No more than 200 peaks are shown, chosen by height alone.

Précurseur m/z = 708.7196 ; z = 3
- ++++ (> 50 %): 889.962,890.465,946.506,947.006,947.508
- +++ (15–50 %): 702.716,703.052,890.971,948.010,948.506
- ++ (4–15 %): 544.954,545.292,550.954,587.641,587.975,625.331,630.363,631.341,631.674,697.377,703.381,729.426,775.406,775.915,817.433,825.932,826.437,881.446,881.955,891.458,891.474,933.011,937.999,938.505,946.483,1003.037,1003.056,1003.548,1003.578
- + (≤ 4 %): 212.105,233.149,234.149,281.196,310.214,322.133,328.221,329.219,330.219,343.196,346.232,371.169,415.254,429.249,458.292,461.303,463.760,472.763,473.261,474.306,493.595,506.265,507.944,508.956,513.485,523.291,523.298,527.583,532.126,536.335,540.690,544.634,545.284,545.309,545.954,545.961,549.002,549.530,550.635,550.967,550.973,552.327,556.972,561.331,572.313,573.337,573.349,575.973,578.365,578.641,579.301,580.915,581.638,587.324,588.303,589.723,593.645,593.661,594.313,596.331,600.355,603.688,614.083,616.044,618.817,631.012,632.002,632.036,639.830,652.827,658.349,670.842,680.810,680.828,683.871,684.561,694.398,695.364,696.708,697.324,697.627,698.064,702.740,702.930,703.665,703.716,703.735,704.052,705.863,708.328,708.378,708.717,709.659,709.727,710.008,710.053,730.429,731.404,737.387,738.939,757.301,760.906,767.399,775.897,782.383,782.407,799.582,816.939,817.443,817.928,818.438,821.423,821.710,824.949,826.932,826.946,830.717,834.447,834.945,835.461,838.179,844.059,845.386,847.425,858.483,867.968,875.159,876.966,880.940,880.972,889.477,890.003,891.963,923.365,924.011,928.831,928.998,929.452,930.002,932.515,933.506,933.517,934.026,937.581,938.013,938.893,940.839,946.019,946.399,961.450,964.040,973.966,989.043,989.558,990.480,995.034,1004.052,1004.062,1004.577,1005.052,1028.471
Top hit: KSLPFGVQSTQRGYTQLLT - 99%
Modified residues: none
Calculated monoisotopic mass: 2123.1375 Da
Precursor error: -0.3 ppm
Intensity explained: 61%
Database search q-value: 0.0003
Source protein: Dipeptidyl peptidase 2 (Dpp7, Q9ET22)
Organism: Mus musculus
Measured neutral mass: 2123.137 Da
Fragment matches:
ion	m/z
b17 2+	946.506
b17 2+ iso1	947.006
b17 2+ iso2	947.508
b16 2+	889.962
b16 2+ iso1	890.465
precursor-H2O 3+	702.716
b16 2+ iso2	890.971
precursor-H2O 3+ iso1	703.052
b17 2+ iso3	948.010
precursor-H2O 3+ iso2	703.381
b14 2+	775.406
b15 2+	825.932
b7	729.426
b17-NH3 2+	937.999
b18 2+	1003.056
y11-H2O 2+	625.331
b16 2+ iso3	891.474
b14 2+ iso1	775.915
b6	630.363
b16-NH3 2+ iso1	881.955
b15-NH3 2+	817.433
b15 2+ iso1	826.437
b16-NH3 2+	881.446
b17-NH3 2+ iso1	938.505
y17-H2O 2+	946.019
b3	329.219
precursor 3+	708.717
b9 2+	472.763
b15 2+ iso2	826.946
precursor-H2O 3+ iso3	703.716
y2	233.149
y3	346.232
b15-NH3 2+ iso1	817.928
int(TQL)	343.196
b10 2+	523.291
b16-H2O 2+	880.972
b9-H2O 2+	463.760
y14-H2O 2+	767.399
b5	573.337
b9 2+ iso1	473.261
y3-H2O	328.221
b8 2+	429.249
b3 iso1	330.219
y16-H2O 2+	889.477
b11 2+	587.324
b15 2+ iso2	826.932
b7 iso1	730.429
b15-H2O 2+	816.939
b15-H2O 2+ iso1	817.443

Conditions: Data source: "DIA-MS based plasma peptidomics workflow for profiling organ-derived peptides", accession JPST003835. Biological source: Mus musculus. Sample conditions: material: muscle; extract: endogenous peptide extract. Protease treatment was omitted before the peptides were measured. The mass spectrometer was timsTOF HT.